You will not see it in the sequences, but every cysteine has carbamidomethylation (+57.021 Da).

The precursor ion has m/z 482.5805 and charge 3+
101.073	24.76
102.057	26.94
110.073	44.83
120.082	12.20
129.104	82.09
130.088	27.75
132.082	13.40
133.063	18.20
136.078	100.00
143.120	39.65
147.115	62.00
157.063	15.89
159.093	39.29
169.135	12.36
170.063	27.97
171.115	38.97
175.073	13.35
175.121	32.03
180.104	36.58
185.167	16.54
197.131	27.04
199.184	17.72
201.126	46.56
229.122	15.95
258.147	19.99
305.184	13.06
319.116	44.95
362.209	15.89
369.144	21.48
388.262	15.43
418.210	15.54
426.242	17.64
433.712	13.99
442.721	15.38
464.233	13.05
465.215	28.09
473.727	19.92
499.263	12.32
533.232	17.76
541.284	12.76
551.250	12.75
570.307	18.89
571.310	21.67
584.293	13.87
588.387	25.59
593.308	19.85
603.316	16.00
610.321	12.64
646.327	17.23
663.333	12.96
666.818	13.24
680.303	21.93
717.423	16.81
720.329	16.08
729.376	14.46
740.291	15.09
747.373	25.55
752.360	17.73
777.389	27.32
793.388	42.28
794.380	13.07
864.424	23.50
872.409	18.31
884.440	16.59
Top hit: LM(ox)STIHTIDNER
Certainty: firm, 99%
Could also be: none
Modifications: oxidation on M2 | Calculated monoisotopic mass: 1444.6980 Da | Precursor mass error: +14.9 ppm | Order not shown by the fragments: S3-T4, I8-D9, N10-E11
Peaks accounted for:
101.073	24.76 [unassigned]
102.057	26.94 [immonium E]
110.073	44.83 [immonium H]
120.082	12.20 [unassigned]
129.104	82.09 [unassigned]
130.088	27.75 [unassigned]
132.082	13.40 [unassigned]
133.063	18.20 [unassigned]
136.078	100.00 [unassigned]
143.120	39.65 [unassigned]
147.115	62.00 [unassigned]
157.063	15.89 [unassigned]
159.093	39.29 [unassigned]
169.135	12.36 [unassigned]
170.063	27.97 [unassigned]
171.115	38.97 [unassigned]
175.073	13.35 [unassigned]
175.121	32.03 [y1]
180.104	36.58 [unassigned]
185.167	16.54 [unassigned]
197.131	27.04 [b2-CH4SO]
199.184	17.72 [unassigned]
201.126	46.56 [unassigned]
229.122	15.95 [unassigned]
258.147	19.99 [unassigned]
305.184	13.06 [unassigned]
319.116	44.95 [unassigned]
362.209	15.89 [unassigned]
369.144	21.48 [unassigned]
388.262	15.43 [unassigned]
418.210	15.54 [y3]
426.242	17.64 [unassigned]
433.712	13.99 [y7-H2O(2+)]
442.721	15.38 [y7(2+)]
464.233	13.05 [unassigned]
465.215	28.09 [unassigned]
473.727	19.92 [unassigned]
499.263	12.32 [y8(2+)]
533.232	17.76 [unassigned]
541.284	12.76 [unassigned]
551.250	12.75 [unassigned]
570.307	18.89 [unassigned]
571.310	21.67 [unassigned]
584.293	13.87 [unassigned]
588.387	25.59 [unassigned]
593.308	19.85 [y10(2+)]
603.316	16.00 [unassigned]
610.321	12.64 [unassigned]
646.327	17.23 [y5]
663.333	12.96 [unassigned]
666.818	13.24 [y11(2+)]
680.303	21.93 [unassigned]
717.423	16.81 [unassigned]
720.329	16.08 [unassigned]
729.376	14.46 [unassigned]
740.291	15.09 [unassigned]
747.373	25.55 [y6]
752.360	17.73 [unassigned]
777.389	27.32 [unassigned]
793.388	42.28 [unassigned]
794.380	13.07 [unassigned]
864.424	23.50 [unassigned]
872.409	18.31 [unassigned]
884.440	16.59 [y7]

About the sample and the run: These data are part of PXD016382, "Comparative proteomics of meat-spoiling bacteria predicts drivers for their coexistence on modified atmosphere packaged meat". Sample conditions: material: bacterial cells; medium: meat simulation medium; time: exponential growth phase. The proteins were cleaved with trypsin. Fragment spectra were generated by HCD and measured on Q Exactive HF-X.